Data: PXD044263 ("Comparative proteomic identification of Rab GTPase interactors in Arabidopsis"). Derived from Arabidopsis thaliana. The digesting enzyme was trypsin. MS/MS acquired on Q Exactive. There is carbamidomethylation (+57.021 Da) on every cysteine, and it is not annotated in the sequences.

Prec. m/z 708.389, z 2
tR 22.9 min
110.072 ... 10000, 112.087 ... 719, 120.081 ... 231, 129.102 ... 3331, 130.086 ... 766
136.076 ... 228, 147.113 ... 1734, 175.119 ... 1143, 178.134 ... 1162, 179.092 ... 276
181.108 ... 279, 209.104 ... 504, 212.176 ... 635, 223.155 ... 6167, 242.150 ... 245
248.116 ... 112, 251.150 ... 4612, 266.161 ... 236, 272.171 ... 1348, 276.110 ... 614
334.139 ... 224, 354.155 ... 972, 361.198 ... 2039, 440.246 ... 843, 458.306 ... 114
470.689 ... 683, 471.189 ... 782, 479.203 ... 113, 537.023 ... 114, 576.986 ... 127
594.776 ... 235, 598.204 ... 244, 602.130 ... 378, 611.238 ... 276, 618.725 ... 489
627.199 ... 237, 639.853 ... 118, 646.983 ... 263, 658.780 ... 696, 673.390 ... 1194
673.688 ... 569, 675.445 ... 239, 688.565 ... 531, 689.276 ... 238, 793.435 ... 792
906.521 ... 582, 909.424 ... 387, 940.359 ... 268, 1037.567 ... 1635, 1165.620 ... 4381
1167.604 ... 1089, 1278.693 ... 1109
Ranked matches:
- HLQMIQQHKPR (99%)
Formula: C61H102N22O15S; Monoisotopic mass: 1414.7616 Da; Explained intensity: 62%; Bond coverage: 7 of 10; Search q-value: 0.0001; Observed mass: 1414.763 Da; Stretches of unproven order: Q6-K9
Annotation:
  175.119 y1
  272.171 y2
  793.435 y6
  906.521 y7
  1037.567 y8
  1165.620 y9
  1278.693 y10
  639.853 y10++
  251.150 b2
  361.198 b3-H2O
  223.155 a2
  242.150 int(LQ)
  266.161 int(HK)
  110.072 immonium H
  112.087 immonium R-NH3